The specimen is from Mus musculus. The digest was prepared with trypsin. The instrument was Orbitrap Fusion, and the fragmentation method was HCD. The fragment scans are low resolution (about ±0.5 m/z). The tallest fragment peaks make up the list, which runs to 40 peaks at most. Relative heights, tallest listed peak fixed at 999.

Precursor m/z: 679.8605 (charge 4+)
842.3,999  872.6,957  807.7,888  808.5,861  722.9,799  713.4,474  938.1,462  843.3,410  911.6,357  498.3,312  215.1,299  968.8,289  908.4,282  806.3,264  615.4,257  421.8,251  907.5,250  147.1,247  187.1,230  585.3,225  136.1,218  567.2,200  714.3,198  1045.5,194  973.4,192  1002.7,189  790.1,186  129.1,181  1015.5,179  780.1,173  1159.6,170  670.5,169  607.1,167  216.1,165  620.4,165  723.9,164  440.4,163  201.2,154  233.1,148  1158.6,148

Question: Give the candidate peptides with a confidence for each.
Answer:
* LRDISQEMEGLSQALSQKELEIAK [secure]

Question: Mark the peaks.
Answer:
- y1-H2O, 129.1
- b2^2, 136.1
- y1, 147.1
- b7^2, 421.8
- b4, 498.3
- b5, 585.3
- y11^2, 615.4
- y12-H2O^2, 670.5
- b6, 713.4
- b6 isotope, 714.3
- y13^2, 722.9
- b14^2, 780.1
- y15^2, 807.7
- b7, 842.3
- b7 isotope, 843.3
- y16^2, 872.6
- y17^2, 938.1
- b8, 973.4
- y18^2, 1002.7
- y9, 1045.5
- y10, 1158.6
- b10, 1159.6

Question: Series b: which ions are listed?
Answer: b2, b4, b5, b6, b7, b8, b10 and b14.